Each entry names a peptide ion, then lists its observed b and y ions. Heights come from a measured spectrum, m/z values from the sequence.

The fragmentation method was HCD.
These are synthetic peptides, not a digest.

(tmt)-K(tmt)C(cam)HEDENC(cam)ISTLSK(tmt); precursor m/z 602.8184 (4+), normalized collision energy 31
288.700 (3) (y3^2); 376.276 (25) (y1); 376.867 (2) (b5^3); 419.881 (3) (b6^3); 442.762 (2) (b3^2); 457.896 (17) (b7^3)
463.308 (100) (y2); 507.284 (4) (b4^2); 511.239 (40) (b8^3); 548.934 (2) (b9^3); 564.797 (13) (b5^2); 576.392 (26) (y3)
577.945 (8) (b10^3); 629.319 (12) (b6^2); 677.440 (22) (y4); 678.333 (2) (b13^3); 686.340 (47) (b7^2); 747.459 (2) (b2)
764.472 (49) (y5); 766.355 (63) (b8^2); 822.897 (17) (b9^2); 866.413 (6) (b10^2); 877.556 (2) (y6); 916.937 (4) (b11^2)

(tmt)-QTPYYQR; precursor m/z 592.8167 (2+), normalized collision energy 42
175.119 (91) (y1); 303.178 (13) (y2); 358.229 (80) (b1); 459.276 (100) (b2); 466.241 (12) (y3); 556.329 (4) (b3)
629.304 (5) (y4); 719.393 (71) (b4); 726.357 (48) (y5); 827.405 (19) (y6); 882.456 (16) (b5)

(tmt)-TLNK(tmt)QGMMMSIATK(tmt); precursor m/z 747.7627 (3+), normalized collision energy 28
331.218 (18) (b1); 376.276 (45) (y1); 444.302 (16) (b2); 458.305 (18) (b4^2); 477.323 (48) (y2); 522.334 (38) (b5^2)
548.361 (88) (y3); 550.845 (24) (b6^2); 558.345 (8) (b3); 616.365 (74) (b7^2); 661.445 (26) (y4); 681.886 (88) (b8^2)
790.922 (100) (b10^2); 847.464 (44) (b11^2); 879.517 (32) (y6); 882.982 (47) (b12^2); 899.493 (14) (y12^2); 933.506 (18) (b13^2)
956.035 (21) (y13^2); 1010.558 (17) (y7); 1198.620 (7) (y9)

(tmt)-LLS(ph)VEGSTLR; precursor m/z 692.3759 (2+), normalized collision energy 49
175.119 (100) (y1); 288.203 (17) (y2); 343.254 (76) (b1); 389.251 (5) (y3); 456.338 (27) (b2); 476.283 (4) (y4)
533.304 (28) (y5); 662.347 (4) (y6); 761.415 (4) (y7)

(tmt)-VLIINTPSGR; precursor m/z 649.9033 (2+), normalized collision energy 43
175.119 (42) (y1); 232.140 (10) (y2); 259.140 (17) (y5^2); 319.172 (3) (y3); 329.239 (100) (b1); 416.225 (33) (y4)
442.323 (77) (b2); 517.273 (8) (y5); 555.407 (53) (b3); 631.316 (9) (y6); 668.491 (19) (b4); 744.400 (11) (y7)
782.534 (14) (b5); 857.484 (10) (y8); 883.581 (3) (b6); 970.568 (17) (y9)

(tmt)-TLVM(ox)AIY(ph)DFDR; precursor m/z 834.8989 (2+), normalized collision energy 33
175.119 (100) (y1); 290.146 (16) (y2); 331.218 (48) (b1); 437.214 (91) (y3); 444.302 (56) (b2); 543.370 (67) (b3)
552.241 (6) (y4); 690.406 (16) (b4); 761.443 (18) (b5); 795.271 (11) (y5); 874.527 (12) (b6); 908.355 (9) (y6)
979.392 (20) (y7); 1117.557 (5) (b7); 1126.427 (9) (y8); 1225.496 (8) (y9); 1232.583 (17) (b8); 1338.580 (8) (y10)
1379.652 (3) (b9); 1494.679 (12) (b10)

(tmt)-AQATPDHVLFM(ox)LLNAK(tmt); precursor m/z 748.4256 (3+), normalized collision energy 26
301.207 (2) (b1); 376.276 (37) (y1); 429.266 (1) (b2); 447.313 (36) (y2); 467.783 (3) (y6^2); 475.748 (78) (b7^2)
500.303 (1) (b3); 525.282 (100) (b8^2); 541.318 (3) (y7^2); 561.356 (88) (y3); 581.825 (91) (b9^2); 597.860 (2) (y8^2)
601.351 (8) (b4); 647.394 (3) (y9^2); 655.359 (48) (b10^2); 674.440 (63) (y4); 715.923 (9) (y10^2); 728.876 (90) (b11^2)
785.418 (93) (b12^2); 787.524 (35) (y5); 813.430 (15) (b6); 821.963 (3) (y12^2); 841.961 (55) (b13^2); 898.982 (25) (b14^2)
950.489 (9) (b7); 1049.558 (9) (b8); 1081.628 (31) (y7); 1162.642 (4) (b9); 1194.712 (25) (y8); 1293.780 (3) (y9)
1309.710 (2) (b10)

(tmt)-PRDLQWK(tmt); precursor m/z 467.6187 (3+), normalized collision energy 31
281.681 (2) (y2^2); 299.679 (100) (b3^2); 356.221 (6) (b4^2); 376.276 (29) (y1); 420.250 (15) (b5^2); 513.290 (4) (b6^2)
562.355 (37) (y2); 598.351 (5) (b3); 690.414 (9) (y3); 711.435 (3) (b4); 803.498 (29) (y4); 839.494 (4) (b5)
1025.573 (1) (b6)

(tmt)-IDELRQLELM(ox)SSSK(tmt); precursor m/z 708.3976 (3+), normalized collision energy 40
343.254 (55) (b1); 376.276 (100) (y1); 428.758 (39) (b5^2); 458.281 (82) (b2); 463.308 (39) (y2); 492.787 (12) (b6^2)
549.329 (12) (b7^2); 550.340 (59) (y3); 587.324 (86) (b3); 613.851 (59) (b8^2); 637.372 (71) (y4); 670.393 (18) (b9^2)
700.408 (43) (b4); 784.407 (6) (y5); 856.509 (12) (b5); 897.491 (4) (y6); 1226.694 (16) (b8); 1339.778 (6) (b9)
1747.910 (14) (b13)

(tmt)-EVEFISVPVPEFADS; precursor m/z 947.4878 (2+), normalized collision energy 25
221.077 (3) (y2); 439.182 (7) (y4); 587.324 (3) (b3); 665.278 (100) (y6); 734.392 (6) (b4); 764.346 (1) (y7)
847.476 (19) (b5); 861.399 (57) (y8); 934.508 (20) (b6); 960.467 (3) (y9); 1033.577 (57) (b7); 1047.499 (2) (y10)
1130.630 (2) (b8); 1229.698 (51) (b9); 1455.793 (1) (b11)

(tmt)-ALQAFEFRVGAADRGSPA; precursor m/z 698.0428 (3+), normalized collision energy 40
187.108 (100) (y2); 274.140 (6) (y3); 301.207 (42) (b1); 414.291 (34) (b2); 487.262 (43) (y5); 528.781 (3) (y11^2)
542.350 (54) (b3); 596.837 (14) (b8^2); 602.315 (54) (y12^2); 613.387 (68) (b4); 646.372 (2) (b9^2); 666.836 (2) (y13^2)
673.326 (9) (y7); 674.882 (2) (b10^2); 710.401 (7) (b11^2); 740.371 (3) (y14^2); 744.363 (8) (y8); 745.919 (6) (b12^2)
760.456 (28) (b5); 775.889 (5) (y15^2); 801.385 (43) (y9); 803.433 (29) (b13^2); 839.918 (4) (y16^2); 889.498 (35) (b6)
896.460 (10) (y17^2); 900.453 (32) (y10); 909.994 (2) (b15^2); 953.510 (2) (b16^2); 1036.567 (4) (b7)

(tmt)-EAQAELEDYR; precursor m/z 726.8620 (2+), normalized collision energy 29
175.119 (5) (y1); 338.182 (100) (y2); 359.213 (7) (b1); 430.250 (3) (b2); 453.209 (4) (y3); 558.308 (4) (b3)
629.346 (3) (b4); 695.336 (5) (y5); 758.388 (11) (b5); 871.472 (4) (b6); 895.416 (3) (y7); 1000.515 (7) (b7)
1023.474 (2) (y8); 1094.511 (6) (y9); 1115.542 (75) (b8); 1278.605 (3) (b9)

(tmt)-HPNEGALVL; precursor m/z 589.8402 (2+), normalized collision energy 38
132.102 (2) (y1); 231.170 (7) (y2); 354.187 (11) (b4^2); 367.229 (31) (b1); 382.698 (100) (b5^2); 418.217 (62) (b6^2)
474.759 (2) (b7^2); 524.293 (3) (b8^2); 578.325 (2) (b3); 707.367 (2) (b4); 764.389 (5) (b5); 835.426 (22) (b6)
948.510 (7) (b7)